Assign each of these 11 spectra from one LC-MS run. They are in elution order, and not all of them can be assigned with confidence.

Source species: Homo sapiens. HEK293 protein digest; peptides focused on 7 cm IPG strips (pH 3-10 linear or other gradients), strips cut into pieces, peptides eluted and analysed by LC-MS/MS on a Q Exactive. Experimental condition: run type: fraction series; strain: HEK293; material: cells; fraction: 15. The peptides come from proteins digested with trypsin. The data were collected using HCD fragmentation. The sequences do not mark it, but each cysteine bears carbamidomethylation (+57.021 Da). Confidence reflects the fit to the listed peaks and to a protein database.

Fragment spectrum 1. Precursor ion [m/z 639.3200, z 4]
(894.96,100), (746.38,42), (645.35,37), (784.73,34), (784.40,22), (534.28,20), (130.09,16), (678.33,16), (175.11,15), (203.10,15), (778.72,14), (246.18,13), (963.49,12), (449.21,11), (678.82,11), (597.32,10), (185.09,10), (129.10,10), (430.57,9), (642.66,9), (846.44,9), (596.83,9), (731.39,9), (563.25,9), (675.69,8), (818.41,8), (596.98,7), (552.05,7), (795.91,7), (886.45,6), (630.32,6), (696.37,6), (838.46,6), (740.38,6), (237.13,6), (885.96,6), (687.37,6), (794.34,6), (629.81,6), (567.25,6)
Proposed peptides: {"TTN(deam)PDVHPTEATPSSTFTGIRPAR": "75%", "TTNPDVHPTEATPSSTFTGIRPAR picked at isotope +1": "15%"}
Protein: Oxidation resistance protein 1 (OXR1, Q8N573)
Measured neutral mass: 2553.251 Da
Ions assigned (top candidate):
- y17++, 894.96
- y21+++, 746.38
- y12++, 645.35
- y22+++, 784.73
- a2, 175.11
- b2, 203.10
- y18++, 963.49
- internal PDVH, 449.21
- y17+++ iso1, 597.32
- b2-H2O, 185.09
- y12+++, 430.57
- y18+++, 642.66
- y16++, 846.44
- y11++, 596.83
- y14++, 731.39
- y19+++, 675.69
- y23+++, 818.41
- y17+++, 596.98
- y15++, 795.91
- y17-NH3++, 886.45
- internal VH, 237.13
- y17-H2O++, 885.96

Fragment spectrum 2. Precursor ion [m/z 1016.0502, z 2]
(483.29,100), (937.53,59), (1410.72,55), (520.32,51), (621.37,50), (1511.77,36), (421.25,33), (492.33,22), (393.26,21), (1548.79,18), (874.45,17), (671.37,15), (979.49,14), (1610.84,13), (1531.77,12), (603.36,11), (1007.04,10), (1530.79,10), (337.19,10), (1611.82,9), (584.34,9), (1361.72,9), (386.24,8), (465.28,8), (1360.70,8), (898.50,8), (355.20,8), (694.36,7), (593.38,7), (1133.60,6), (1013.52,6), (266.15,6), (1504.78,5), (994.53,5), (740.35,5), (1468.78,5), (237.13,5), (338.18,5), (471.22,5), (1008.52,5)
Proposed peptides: {"LGLHVTPSNVDQVSTPPAAK": "99%"}
Modified residues: none
Monoisotopic mass: 2030.0797 Da
Error: +3.0 ppm
Explained intensity: 79%
Protein: Bromodomain adjacent to zinc finger domain protein 1A (BAZ1A, Q9NRL2)
Measured neutral mass: 2030.086 Da
Ions assigned:
- y5, 483.29
- y14, 1410.72
- b5, 520.32
- b6, 621.37
- y15, 1511.77
- b4, 421.25
- a5, 492.33
- a4, 393.26
- b15, 1548.79
- y17++, 874.45
- y7, 671.37
- y16, 1610.84
- b15-NH3, 1531.77
- b6-H2O, 603.36
- prec-H2O++, 1007.04
- b15-H2O, 1530.79
- internal PPAA, 337.19
- y6, 584.34
- y4, 386.24
- b13, 1360.70
- y9, 898.50
- a6, 593.38
- b11, 1133.60
- y10, 1013.52
- internal PPA, 266.15
- internal HV, 237.13
- internal HVT, 338.18

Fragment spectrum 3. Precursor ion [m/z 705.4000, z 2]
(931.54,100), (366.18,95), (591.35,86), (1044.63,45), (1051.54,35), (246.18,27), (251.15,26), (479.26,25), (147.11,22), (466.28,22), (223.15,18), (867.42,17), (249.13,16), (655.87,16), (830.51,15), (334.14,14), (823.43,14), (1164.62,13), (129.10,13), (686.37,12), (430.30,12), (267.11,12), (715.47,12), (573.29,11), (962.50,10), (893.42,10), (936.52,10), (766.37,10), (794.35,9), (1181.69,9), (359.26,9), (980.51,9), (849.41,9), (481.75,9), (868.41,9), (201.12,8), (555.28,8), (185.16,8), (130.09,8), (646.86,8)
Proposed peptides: {"VQ(deam)HITDATLAIVK": "99%"}
Modified residues: deamidation on Q2
Monoisotopic mass: 1408.7926 Da
Error: -5.1 ppm
Explained intensity: 83%
Protein: Acylglycerol kinase, mitochondrial (AGK, Q53H12)
Measured neutral mass: 1408.785 Da
Ions assigned:
- y9, 931.54
- b3, 366.18
- y11++, 591.35
- y10, 1044.63
- b10, 1051.54
- y2, 246.18
- internal HI, 251.15
- b4, 479.26
- y1, 147.11
- y9++, 466.28
- internal HI-CO, 223.15
- b8, 867.42
- y12++, 655.87
- b11, 1164.62
- y1-H2O, 129.10
- y4, 430.30
- internal Q(deam)H, 267.11
- y7, 715.47
- b9-H2O, 962.50
- b7, 766.37
- y11, 1181.69
- y3, 359.26
- b9, 980.51
- b8-H2O, 849.41
- b9-H2O++, 481.75
- a2, 201.12
- y1-NH3, 130.09
- y12-H2O++, 646.86

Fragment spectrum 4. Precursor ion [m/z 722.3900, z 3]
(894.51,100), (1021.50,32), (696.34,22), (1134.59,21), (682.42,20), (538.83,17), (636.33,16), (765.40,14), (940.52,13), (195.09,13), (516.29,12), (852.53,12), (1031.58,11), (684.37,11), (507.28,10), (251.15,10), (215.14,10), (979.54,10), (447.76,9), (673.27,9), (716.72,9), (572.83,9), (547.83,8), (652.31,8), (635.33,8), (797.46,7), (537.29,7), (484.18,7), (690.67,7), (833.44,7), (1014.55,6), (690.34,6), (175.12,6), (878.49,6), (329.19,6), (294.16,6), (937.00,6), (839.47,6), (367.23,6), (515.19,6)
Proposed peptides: {"HGVNVQSIADIHPIQVQPGR": "99%"}
Modified residues: none
Monoisotopic mass: 2164.1501 Da
Error: -0.9 ppm
Explained intensity: 58%
Protein: Phosphorylase b kinase regulatory subunit alpha, liver isoform (PHKA2, P46019)
Measured neutral mass: 2164.148 Da
Ions assigned:
- y8, 894.51
- b10, 1021.50
- b11, 1134.59
- b12++, 636.33
- b2, 195.09
- y9++, 516.29
- y9, 1031.58
- y6, 684.37
- internal IH, 251.15
- y8++, 447.76
- prec-NH3+++, 716.72
- y10++, 572.83
- b6, 635.33
- y7, 797.46
- y19++, 1014.55
- y1, 175.12
- y3, 329.19
- b3, 294.16

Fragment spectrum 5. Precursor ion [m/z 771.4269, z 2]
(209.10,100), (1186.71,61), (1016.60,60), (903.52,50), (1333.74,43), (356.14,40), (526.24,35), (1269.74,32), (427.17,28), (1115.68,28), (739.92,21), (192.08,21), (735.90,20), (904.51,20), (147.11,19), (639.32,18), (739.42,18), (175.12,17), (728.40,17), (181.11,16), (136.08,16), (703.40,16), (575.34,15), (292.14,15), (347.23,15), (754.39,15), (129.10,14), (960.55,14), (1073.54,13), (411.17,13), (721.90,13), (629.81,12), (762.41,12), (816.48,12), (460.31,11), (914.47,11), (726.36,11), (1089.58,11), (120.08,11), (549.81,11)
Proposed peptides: {"AHM(ox)AVLSIQDLTVK": "90%"}
Modified residues: oxidation on M3
Monoisotopic mass: 1540.8283 Da
Error: +7.1 ppm
Explained intensity: 75%
Protein: Junction-mediating and -regulatory protein (JMY, Q8N9B5)
Measured neutral mass: 1540.839 Da
Ions assigned:
- b2, 209.10
- y11, 1186.71
- y9, 1016.60
- y8, 903.52
- y12, 1333.74
- b3, 356.14
- b5, 526.24
- y12-CH4SO, 1269.74
- b4, 427.17
- y10, 1115.68
- y13++, 735.90
- y1, 147.11
- b6, 639.32
- prec-CH4SO++, 739.42
- a2, 181.11
- y6, 703.40
- y5, 575.34
- b3-CH4SO, 292.14
- y3, 347.23
- y1-H2O, 129.10
- prec-H2O++, 762.41
- y7, 816.48
- y4, 460.31
- b7, 726.36

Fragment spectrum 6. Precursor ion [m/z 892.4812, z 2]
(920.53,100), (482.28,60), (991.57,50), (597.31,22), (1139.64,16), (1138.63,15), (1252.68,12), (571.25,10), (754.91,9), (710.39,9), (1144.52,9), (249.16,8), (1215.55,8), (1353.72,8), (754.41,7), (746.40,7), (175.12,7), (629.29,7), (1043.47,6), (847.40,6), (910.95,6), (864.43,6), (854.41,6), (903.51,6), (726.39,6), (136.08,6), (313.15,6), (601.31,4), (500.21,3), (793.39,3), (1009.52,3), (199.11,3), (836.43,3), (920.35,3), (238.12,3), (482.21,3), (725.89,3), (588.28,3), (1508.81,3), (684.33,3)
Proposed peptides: {"LYGPTNFAPIIN(deam)HVAR": "99%"}
Modified residues: deamidation on N12
Monoisotopic mass: 1782.9417 Da
Error: +3.4 ppm
Explained intensity: 81%
Protein: Copine-1 (CPNE1, Q99829)
Measured neutral mass: 1782.948 Da
Ions assigned:
- y8, 920.53
- y4, 482.28
- y9, 991.57
- y5, 597.31
- y10 iso1, 1139.64
- y10, 1138.63
- y11, 1252.68
- y14++ iso1, 754.91
- y6, 710.39
- a2, 249.16
- y12, 1353.72
- y14++, 754.41
- y1, 175.12
- b6-NH3, 629.29
- b8-NH3, 847.40
- b8, 864.43
- y8-NH3, 903.51
- immonium Y, 136.08
- internal PTN, 313.15
- b7, 793.39
- internal PT, 199.11
- a8, 836.43
- y13++, 725.89

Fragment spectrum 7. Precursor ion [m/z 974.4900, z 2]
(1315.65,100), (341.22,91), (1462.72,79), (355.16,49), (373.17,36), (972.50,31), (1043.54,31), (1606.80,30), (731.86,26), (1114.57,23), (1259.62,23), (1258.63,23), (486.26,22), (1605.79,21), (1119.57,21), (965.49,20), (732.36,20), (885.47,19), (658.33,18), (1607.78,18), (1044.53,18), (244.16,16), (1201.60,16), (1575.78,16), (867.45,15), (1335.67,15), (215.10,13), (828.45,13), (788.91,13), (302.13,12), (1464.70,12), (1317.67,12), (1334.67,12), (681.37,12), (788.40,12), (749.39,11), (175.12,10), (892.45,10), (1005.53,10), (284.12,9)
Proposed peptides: {"DVSALFGGSAASGFHQQLR": "99%"}
Modified residues: none
Monoisotopic mass: 1946.9599 Da
Error: +2.9 ppm
Explained intensity: 65%
Protein: Histone acetyltransferase KAT6A (KAT6A, Q92794)
Measured neutral mass: 1946.965 Da
Ions assigned:
- y13, 1315.65
- y14, 1462.72
- b4-H2O, 355.16
- b4, 373.17
- y8, 972.50
- y9, 1043.54
- y14++, 731.86
- y10, 1114.57
- y12 iso1, 1259.62
- y12, 1258.63
- b5, 486.26
- prec-H2O++, 965.49
- y7, 885.47
- y13++, 658.33
- y11, 1201.60
- y17++, 867.45
- b2, 215.10
- y6, 828.45
- y15++ iso1, 788.91
- b3, 302.13
- y5, 681.37
- y15++, 788.40
- y1, 175.12
- b3-H2O, 284.12

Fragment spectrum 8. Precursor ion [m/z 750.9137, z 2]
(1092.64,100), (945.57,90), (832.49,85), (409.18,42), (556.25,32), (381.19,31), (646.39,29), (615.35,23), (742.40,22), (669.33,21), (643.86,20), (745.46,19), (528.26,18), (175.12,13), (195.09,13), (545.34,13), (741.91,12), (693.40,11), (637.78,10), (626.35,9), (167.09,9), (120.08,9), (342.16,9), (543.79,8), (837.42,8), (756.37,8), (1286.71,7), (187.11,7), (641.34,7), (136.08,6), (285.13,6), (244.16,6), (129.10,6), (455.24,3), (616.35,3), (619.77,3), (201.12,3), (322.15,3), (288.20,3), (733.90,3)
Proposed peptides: {"DVGHFLSVTGTVIR": "99%"}
Modified residues: none
Monoisotopic mass: 1499.8096 Da
Error: +2.1 ppm
Explained intensity: 92%
Protein: DNA helicase MCM9 (MCM9, Q9NXL9)
Measured neutral mass: 1499.813 Da
Ions assigned:
- y10, 1092.64
- y9, 945.57
- y8, 832.49
- b4, 409.18
- b5, 556.25
- a4, 381.19
- y6, 646.39
- y11++, 615.35
- prec-NH3++, 742.40
- b6, 669.33
- y12++, 643.86
- y7, 745.46
- a5, 528.26
- y1, 175.12
- internal GH, 195.09
- y5, 545.34
- prec-H2O++, 741.91
- y13++, 693.40
- internal GH-CO, 167.09
- immonium F, 120.08
- internal GHF, 342.16
- b8-H2O, 837.42
- b7, 756.37
- y12, 1286.71
- a2, 187.11
- a6, 641.34
- internal HF, 285.13
- internal GHFL, 455.24
- internal LS, 201.12
- y2, 288.20

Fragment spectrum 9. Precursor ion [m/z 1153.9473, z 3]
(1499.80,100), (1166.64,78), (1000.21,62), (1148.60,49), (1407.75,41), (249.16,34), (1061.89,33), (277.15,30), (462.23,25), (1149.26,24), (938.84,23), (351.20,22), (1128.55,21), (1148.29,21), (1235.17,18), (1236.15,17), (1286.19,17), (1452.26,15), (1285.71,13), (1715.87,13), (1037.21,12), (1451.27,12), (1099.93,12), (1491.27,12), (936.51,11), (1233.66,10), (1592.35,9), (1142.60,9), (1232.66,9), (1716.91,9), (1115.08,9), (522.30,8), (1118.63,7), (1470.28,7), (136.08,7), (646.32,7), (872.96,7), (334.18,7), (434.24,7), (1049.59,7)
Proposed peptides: {"YLGQPSPFTHPHLLRPGEVTPGLSQVEYALR": "90%"}
Modified residues: none
Monoisotopic mass: 3458.8099 Da
Error: +2.9 ppm
Explained intensity: 61%
Protein: Xaa-Pro aminopeptidase 3 (XPNPEP3, Q9NQH7)
Measured neutral mass: 3458.820 Da
Ions assigned:
- y27++, 1499.80
- y21++, 1166.64
- y25++, 1407.75
- a2, 249.16
- y29+++, 1061.89
- b2, 277.15
- b4, 462.23
- b10, 1128.55
- y22++, 1235.17
- y23++, 1285.71
- y16, 1715.87
- y26++, 1451.27
- y27-NH3++, 1491.27
- y17++, 936.51
- y11 iso1, 1233.66
- y29++, 1592.35
- y11, 1232.66
- y4, 522.30
- immonium Y, 136.08
- b6, 646.32
- b15++, 872.96
- b3, 334.18
- y19++, 1049.59

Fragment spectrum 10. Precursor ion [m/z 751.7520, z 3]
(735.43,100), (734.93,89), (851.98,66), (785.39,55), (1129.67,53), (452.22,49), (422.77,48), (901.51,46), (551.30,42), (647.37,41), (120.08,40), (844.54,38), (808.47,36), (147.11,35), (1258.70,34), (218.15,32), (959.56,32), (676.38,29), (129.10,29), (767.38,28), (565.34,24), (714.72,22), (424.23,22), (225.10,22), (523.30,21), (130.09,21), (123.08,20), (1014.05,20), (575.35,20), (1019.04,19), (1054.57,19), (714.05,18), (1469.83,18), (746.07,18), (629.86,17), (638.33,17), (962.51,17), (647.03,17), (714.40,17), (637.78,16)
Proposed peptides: {"INSHVSFPLEGLDLRPFLAK": "99%"}
Modified residues: none
Monoisotopic mass: 2252.2317 Da
Error: +1.1 ppm
Explained intensity: 82%
Protein: Ubiquitin carboxyl-terminal hydrolase 20 (USP20, Q9Y2K6)
Measured neutral mass: 2252.234 Da
Ions assigned:
- y13++ iso1, 735.43
- y13++, 734.93
- y15++, 851.98
- b7, 785.39
- y10, 1129.67
- b4, 452.22
- y7++, 422.77
- y16++, 901.51
- b5, 551.30
- immonium F, 120.08
- y7, 844.54
- y14++, 808.47
- y1, 147.11
- y11, 1258.70
- y2, 218.15
- y8, 959.56
- y1-H2O, 129.10
- b7-H2O, 767.38
- y10++, 565.34
- a4, 424.23
- internal SH, 225.10
- a5, 523.30
- y1-NH3, 130.09
- y5, 575.35
- y19+++, 714.05
- prec-NH3+++, 746.07
- y11++, 629.86
- b6, 638.33
- y17+++, 647.03

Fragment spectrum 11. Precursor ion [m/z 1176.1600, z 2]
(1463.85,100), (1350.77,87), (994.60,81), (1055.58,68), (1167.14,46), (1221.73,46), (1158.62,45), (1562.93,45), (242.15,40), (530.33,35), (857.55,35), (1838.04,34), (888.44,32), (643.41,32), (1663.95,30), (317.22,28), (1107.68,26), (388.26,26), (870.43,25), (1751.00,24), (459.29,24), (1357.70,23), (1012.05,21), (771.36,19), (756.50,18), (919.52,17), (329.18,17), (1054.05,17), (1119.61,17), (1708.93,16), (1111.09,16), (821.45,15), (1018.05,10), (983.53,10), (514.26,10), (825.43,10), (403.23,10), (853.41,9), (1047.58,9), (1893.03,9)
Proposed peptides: {"IQSGQSSTVIENIHTIIAAAAVK": "90%"}
Modified residues: none
Monoisotopic mass: 2350.2856 Da
Error: +8.4 ppm
Explained intensity: 89%
Protein: Ubiquitin carboxyl-terminal hydrolase 24 (USP24, Q9UPU5)
Measured neutral mass: 2350.305 Da
Ions assigned:
- y14, 1463.85
- y13, 1350.77
- y10, 994.60
- y21++, 1055.58
- prec-H2O++, 1167.14
- y12, 1221.73
- y15, 1562.93
- b2, 242.15
- y6, 530.33
- y9, 857.55
- y18, 1838.04
- b9, 888.44
- y7, 643.41
- y16, 1663.95
- y3, 317.22
- y11, 1107.68
- y4, 388.26
- b9-H2O, 870.43
- y17, 1751.00
- y5, 459.29
- b13, 1357.70
- y20++, 1012.05
- b8-H2O, 771.36
- y8, 756.50
- y18++, 919.52
- b3, 329.18
- y22++, 1119.61
- y22-NH3++, 1111.09
- b20++, 1018.05
- b10-H2O, 983.53
- b5, 514.26
- b18, 1893.03